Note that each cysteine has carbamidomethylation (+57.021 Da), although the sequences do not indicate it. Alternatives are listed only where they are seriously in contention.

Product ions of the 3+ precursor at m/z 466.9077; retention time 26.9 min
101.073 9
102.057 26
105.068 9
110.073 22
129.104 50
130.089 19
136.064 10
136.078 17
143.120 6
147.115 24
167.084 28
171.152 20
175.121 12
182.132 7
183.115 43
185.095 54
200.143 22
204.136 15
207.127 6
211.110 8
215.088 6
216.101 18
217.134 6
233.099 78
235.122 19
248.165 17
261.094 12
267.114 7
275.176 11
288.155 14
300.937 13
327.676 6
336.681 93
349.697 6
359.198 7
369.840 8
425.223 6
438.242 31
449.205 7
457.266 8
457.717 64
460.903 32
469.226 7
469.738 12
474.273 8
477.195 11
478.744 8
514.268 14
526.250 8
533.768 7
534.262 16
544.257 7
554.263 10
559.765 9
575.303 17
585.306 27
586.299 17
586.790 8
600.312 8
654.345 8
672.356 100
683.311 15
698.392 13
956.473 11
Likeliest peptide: QVSQEEIAHETK (prob. 99%)
PTMs: none | Formula: C58H95N17O23 | Theoretical neutral mass: 1397.6787 Da | Matched intensity: 31% | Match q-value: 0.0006 | Protein: Elongation factor Ts (tsf, A0AAW8RBL8) | Species: Carnobacterium divergens | Precursor neutral mass: 1397.701 Da | Cleavage: one end was not made by the enzyme
Peaks accounted for:
101.073 9 a1
102.057 26 Imm-E
105.068 9 ?
110.073 22 Imm-H
129.104 50 y1-H2O
130.089 19 y1-NH3
136.064 10 ?
136.078 17 ?
143.120 6 ?
147.115 24 y1
167.084 28 ?
171.152 20 ?
175.121 12 ?
182.132 7 ?
183.115 43 ?
185.095 54 ?
200.143 22 a2
204.136 15 ?
207.127 6 ?
211.110 8 b2-NH3
215.088 6 ?
216.101 18 ?
217.134 6 ?
233.099 78 ?
235.122 19 ?
248.165 17 y2
261.094 12 ?
267.114 7 ?
275.176 11 ?
288.155 14 ?
300.937 13 ?
327.676 6 ?
336.681 93 ?
349.697 6 y6^2
359.198 7 y3-H2O
369.840 8 ?
425.223 6 b4-H2O
438.242 31 ?
449.205 7 ?
457.266 8 ?
457.717 64 ?
460.903 32 precursor-H2O^3
469.226 7 ?
469.738 12 y8-H2O^2
474.273 8 ?
477.195 11 ?
478.744 8 y8^2
514.268 14 y4
526.250 8 ?
533.768 7 y9-H2O^2
534.262 16 y9-NH3^2
544.257 7 ?
554.263 10 b5-H2O
559.765 9 ?
575.303 17 ?
585.306 27 y5
586.299 17 ?
586.790 8 ?
600.312 8 ?
654.345 8 ?
672.356 100 ?
683.311 15 b6-H2O
698.392 13 y6
956.473 11 y8

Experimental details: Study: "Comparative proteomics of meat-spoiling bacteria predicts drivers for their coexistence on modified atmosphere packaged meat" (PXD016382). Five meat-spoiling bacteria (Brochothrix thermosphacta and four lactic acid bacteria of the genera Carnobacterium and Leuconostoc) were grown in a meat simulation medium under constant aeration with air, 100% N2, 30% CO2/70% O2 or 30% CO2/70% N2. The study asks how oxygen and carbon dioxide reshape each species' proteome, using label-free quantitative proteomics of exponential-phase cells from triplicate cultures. Experimental condition: material: bacterial cells; medium: meat simulation medium; time: exponential growth phase. Enzymatic digestion was performed using trypsin. Acquired on Q Exactive HF-X with HCD.